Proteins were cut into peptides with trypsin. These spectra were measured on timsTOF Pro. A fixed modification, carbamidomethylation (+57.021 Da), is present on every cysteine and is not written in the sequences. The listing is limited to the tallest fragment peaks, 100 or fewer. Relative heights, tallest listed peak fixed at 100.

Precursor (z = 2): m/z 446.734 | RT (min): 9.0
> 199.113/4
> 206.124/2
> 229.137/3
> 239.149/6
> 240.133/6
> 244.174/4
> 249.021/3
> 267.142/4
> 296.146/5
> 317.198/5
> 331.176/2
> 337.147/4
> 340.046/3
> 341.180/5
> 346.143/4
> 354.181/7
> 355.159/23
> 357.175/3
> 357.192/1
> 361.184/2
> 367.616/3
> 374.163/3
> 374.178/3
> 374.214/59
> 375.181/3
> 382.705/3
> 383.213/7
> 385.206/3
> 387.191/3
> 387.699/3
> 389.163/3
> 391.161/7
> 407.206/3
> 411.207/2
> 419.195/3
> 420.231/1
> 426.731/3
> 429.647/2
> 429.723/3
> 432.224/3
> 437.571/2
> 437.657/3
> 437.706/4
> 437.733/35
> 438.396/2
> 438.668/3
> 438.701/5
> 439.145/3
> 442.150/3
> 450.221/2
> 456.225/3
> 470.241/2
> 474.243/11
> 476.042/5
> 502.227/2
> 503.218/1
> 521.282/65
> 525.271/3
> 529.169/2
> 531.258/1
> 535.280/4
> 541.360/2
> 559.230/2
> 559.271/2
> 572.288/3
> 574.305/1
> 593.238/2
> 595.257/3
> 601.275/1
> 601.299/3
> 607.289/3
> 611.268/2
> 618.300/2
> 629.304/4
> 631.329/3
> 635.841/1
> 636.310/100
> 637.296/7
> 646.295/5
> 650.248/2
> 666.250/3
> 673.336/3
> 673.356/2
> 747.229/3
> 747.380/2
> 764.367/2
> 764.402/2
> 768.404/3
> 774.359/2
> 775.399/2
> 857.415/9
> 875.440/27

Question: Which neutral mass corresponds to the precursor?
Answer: 891.453 Da = 2 × (m/z − 1.00728).

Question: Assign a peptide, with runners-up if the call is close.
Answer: QKDFGAAR
Assignment confidence: very strong
Next best: none

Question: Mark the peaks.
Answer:
  636.310 y6+
  521.282 y5+
  374.214 y4+
  437.733 precursor-H2O++
  355.159 b3-NH3+
  354.181 b3-H2O+
  391.161 int DFGA
  239.149 b2-H2O+
  240.133 b2-NH3+
  629.304 b6-H2O+
  382.705 y7++
  502.227 b4-NH3+
  618.300 y6-H2O+
  747.380 y7-NH3+
  764.402 y7+
  357.192 y4-NH3+

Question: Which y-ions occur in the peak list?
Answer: y4, y5, y6 and y7.

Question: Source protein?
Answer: PilF-related tetratricopeptide repeat protein (CCNA_02111, A0A0H3C9T5), residues 80 to 87.

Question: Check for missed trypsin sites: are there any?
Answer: 1 altogether: after K2.